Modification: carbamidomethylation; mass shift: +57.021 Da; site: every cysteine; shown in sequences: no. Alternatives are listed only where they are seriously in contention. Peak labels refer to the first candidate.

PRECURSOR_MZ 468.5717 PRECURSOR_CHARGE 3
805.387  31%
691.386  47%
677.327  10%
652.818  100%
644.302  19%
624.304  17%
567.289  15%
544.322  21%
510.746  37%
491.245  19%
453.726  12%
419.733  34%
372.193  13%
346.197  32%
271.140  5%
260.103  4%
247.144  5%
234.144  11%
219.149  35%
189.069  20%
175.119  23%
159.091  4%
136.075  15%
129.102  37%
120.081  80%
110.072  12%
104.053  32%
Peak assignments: a2 = 129.102, Y immonium = 136.075, y1 = 175.119, b3 = 271.140, y6++ = 372.193, y7++ = 453.726, y8++ = 510.746, y9++ = 567.289, y10++ = 624.304, b6-NH3 = 644.302, y11++ = 652.818
Plausible peptides:
* VGNLNYPDEARR: almost certain, 99%
Modified residues: none
Calculated mass: 1402.6953 Da
Share of listed intensity explained: 42%
Bond coverage: 7 of 11
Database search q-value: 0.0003
Protein match: TonB C-terminal domain-containing protein (PP_4994, Q88D34)
Protein positions: 213-224
Species: Pseudomonas putida
Order not shown by the fragments: P7-R11

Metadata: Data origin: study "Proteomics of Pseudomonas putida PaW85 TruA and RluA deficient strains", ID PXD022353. Source species: Pseudomonas putida KT2440. Conditions of this sample: strain: PaW85 (KT2440 isogenic); material: whole cells; genotype: truA deletion; medium: M9 glucose + casamino acids; time: mid-log phase. Proteins were cut into peptides with trypsin. Acquisition was done on LTQ Orbitrap XL.